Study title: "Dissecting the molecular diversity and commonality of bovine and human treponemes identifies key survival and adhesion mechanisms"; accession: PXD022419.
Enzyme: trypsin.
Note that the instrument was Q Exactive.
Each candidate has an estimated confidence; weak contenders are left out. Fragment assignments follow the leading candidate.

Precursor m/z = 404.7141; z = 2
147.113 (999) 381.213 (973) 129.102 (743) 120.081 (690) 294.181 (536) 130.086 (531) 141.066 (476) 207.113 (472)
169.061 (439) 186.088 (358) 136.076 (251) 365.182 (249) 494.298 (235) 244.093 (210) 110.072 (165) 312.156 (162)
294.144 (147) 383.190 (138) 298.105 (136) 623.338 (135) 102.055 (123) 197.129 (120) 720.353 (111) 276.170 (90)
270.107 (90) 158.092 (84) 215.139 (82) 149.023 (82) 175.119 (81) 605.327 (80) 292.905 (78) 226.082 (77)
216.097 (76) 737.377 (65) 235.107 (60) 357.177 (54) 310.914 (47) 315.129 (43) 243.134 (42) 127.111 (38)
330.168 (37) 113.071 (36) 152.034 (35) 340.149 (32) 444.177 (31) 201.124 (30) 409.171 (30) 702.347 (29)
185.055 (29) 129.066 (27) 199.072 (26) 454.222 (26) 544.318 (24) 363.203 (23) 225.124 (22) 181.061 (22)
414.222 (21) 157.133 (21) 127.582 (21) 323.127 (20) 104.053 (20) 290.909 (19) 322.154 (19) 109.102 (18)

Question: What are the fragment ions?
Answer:
147.113  y1+
294.181  y2+
381.213  y3+
494.298  y4+
623.338  y5+
737.377  y6+
186.088  b2+
315.129  b3+
129.102  y1-H2O+
130.086  y1-NH3+
276.170  y2-H2O+
363.203  y3-H2O+
605.327  y5-H2O+
720.353  y6-NH3+
169.061  b2-NH3+
298.105  b3-NH3+
158.092  a2+
201.124  internal IS
207.113  internal SF-CO
215.139  internal EI-CO
216.097  internal NE-CO
225.124  internal EI-H2O
226.082  internal NE-H2O
235.107  internal SF
243.134  internal EI
244.093  internal NE
312.156  internal EIS-H2O
330.168  internal EIS
357.177  internal NEI
102.055  E immonium
120.081  F immonium

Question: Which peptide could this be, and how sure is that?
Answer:
1. ANEISFK [99%]

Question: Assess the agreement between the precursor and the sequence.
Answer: Compared with the calculated m/z (404.7136), the error amounts to +1.2 ppm.

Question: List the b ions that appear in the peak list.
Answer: b2 and b3.